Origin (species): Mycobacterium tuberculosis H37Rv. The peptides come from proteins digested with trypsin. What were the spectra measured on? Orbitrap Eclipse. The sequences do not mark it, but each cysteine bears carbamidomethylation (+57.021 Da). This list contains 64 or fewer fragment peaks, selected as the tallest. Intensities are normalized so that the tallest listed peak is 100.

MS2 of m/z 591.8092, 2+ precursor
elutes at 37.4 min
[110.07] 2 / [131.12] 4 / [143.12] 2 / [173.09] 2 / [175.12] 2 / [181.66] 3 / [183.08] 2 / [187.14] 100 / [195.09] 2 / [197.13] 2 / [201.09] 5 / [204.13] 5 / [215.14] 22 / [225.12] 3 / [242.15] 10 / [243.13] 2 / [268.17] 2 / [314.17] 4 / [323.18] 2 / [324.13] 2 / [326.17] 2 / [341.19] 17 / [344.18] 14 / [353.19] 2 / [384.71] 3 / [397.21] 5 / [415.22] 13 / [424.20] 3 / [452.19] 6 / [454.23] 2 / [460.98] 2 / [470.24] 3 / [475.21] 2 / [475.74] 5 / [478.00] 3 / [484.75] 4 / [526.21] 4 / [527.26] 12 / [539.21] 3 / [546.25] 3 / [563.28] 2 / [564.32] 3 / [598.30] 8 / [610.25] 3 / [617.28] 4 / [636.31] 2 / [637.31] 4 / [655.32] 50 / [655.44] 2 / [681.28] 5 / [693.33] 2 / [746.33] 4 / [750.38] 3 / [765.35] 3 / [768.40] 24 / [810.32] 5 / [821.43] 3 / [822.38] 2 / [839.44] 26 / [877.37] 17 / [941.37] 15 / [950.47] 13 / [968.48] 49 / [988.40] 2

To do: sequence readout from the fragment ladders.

The neutral mass is 1181.604 Da for the 2+ precursor at m/z 591.8092.

The y-ion series, read from the C-terminus, with a start of 19.018 (water plus a proton):
y2 204.13: +185.11 = a gap, perhaps G + K
y3 341.19: +137.06 = H
y4 470.24: +129.05 = E
y5 527.26: +57.02 = G
y6 598.30: +71.04 = A
y7 655.32: +57.02 = G
y8 768.40: +113.08 = L/I
y9 839.44: +71.04 = A
y10 968.48: +129.04 = E
From the last y ion to the intact peptide (MH+): 214.13 = a gap, perhaps L/I + T

b ions: N-terminus first, starting mass one proton (1.007):
b2 215.14: +214.13 = a gap, perhaps L/I + T
b3 344.18: +129.04 = E
b4 415.22: +71.04 = A

So far the sequence reads [gap 214.13]EALGAGEH[gap 185.11], with masses in place of the unread parts. Mass does not tell L from I, so L stands for either.

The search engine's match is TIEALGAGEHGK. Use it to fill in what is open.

214.13 = TI (calculated 214.132)
185.11 = GK (calculated 185.116)
Its calculated mass is 1181.604 Da, and the precursor gives 1181.604.

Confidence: 0.99
Peaks accounted for:
110.07: Imm-H
173.09: int. EA-CO
183.08: int. EA-H2O
187.14: a2
195.09: int. HG
197.13: b2-H2O
201.09: int. EA
204.13: y2
215.14: b2
225.12: int. IE-H2O
243.13: int. IE
314.17: int. IEA
323.18: y3-H2O
324.13: int. GEH
326.17: b3-H2O
341.19: y3
344.18: b3
384.71: y8++
397.21: b4-H2O
415.22: b4
470.24: y4
475.74: y10-H2O++
484.75: y10++
527.26: y5
598.30: y6
637.31: y7-H2O
655.32: y7
768.40: y8
821.43: y9-H2O
839.44: y9
950.47: y10-H2O
968.48: y10
Looks chimeric with: IQMEAAGM(ox)CR (2+), giving y1 175.12, b2 242.15, y4 539.21, y6 681.28, y7 810.32, y8 941.37